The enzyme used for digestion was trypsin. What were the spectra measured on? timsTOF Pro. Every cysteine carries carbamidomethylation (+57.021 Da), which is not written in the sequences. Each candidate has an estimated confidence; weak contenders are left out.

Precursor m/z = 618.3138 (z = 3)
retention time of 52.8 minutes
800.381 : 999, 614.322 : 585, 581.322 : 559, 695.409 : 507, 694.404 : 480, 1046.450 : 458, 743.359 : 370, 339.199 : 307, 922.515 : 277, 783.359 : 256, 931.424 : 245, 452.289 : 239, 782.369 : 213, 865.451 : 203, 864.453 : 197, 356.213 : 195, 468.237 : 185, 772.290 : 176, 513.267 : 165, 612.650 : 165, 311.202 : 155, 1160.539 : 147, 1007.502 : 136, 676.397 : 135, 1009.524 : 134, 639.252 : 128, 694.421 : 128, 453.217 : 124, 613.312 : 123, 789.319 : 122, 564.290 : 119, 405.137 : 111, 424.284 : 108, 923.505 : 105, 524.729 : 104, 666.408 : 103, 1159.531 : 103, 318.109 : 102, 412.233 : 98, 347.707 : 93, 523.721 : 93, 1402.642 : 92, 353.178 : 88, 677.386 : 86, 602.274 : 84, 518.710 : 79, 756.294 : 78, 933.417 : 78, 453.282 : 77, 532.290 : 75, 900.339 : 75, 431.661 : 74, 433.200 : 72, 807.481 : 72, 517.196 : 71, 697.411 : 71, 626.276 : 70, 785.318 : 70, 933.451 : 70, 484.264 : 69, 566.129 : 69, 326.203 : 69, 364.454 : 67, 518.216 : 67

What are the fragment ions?
311.202 is a3+; 318.109 is internal MGE; 339.199 is b3+; 356.213 is internal IIE; 412.233 is y3+; 452.289 is b4+; 513.267 is y4+; 523.721 is y9++; 564.290 is b5-NH3+; 581.322 is b5+; 612.650 is precursor-NH3+++; 614.322 is y5+; 676.397 is b6-H2O+; 677.386 is b6-NH3+; 694.421 is b6+; 743.359 is y6+; 782.369 is y7-H2O+; 783.359 is y7-NH3+; 800.381 is y7+; 807.481 is b7+; 922.515 is b8+; 931.424 is y8+; 1046.450 is y9+; 1159.531 is y10+; 1160.539 is y10+ 13C

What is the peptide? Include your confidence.
PQIIELLDMGETTHQK (0.99)

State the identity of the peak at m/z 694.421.
mz=694.421; ion=b6+; description=the first 6 residues (PQIIEL), charge 1+